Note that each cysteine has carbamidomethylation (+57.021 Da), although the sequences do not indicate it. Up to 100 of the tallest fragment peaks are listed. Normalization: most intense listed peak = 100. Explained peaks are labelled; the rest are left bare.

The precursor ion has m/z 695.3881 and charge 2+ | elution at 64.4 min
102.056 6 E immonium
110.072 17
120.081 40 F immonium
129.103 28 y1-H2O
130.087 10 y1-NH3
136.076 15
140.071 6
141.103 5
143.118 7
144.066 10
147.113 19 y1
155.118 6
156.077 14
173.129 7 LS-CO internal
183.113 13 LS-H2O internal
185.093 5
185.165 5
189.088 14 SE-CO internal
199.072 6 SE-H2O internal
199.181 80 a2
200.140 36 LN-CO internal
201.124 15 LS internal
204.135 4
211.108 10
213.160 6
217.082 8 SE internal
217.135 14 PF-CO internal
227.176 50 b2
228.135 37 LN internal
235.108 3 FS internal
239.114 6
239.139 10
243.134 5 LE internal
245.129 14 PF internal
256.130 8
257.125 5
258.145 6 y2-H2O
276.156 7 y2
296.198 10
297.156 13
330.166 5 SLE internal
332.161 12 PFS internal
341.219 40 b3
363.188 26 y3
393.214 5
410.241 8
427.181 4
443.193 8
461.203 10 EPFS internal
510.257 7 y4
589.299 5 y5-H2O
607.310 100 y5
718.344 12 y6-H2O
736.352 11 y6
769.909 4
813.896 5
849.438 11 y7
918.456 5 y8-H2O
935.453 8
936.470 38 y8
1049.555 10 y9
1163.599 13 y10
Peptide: LLNLSLEPFSEK
Match confidence: 0.99
PTMs: none
Monoisotopic mass: 1388.7551 Da
Mass error: +4.7 ppm
Protein's organism: Equus caballus
Precursor neutral mass: 1388.762 Da
Cleavage: one end was not made by the enzyme

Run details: The sample was taken from Equus caballus. Experimental condition: material: synovial fluid; extract: ProteoMiner depleted. Protein digestion was performed with trypsin. The instrument was Q Exactive.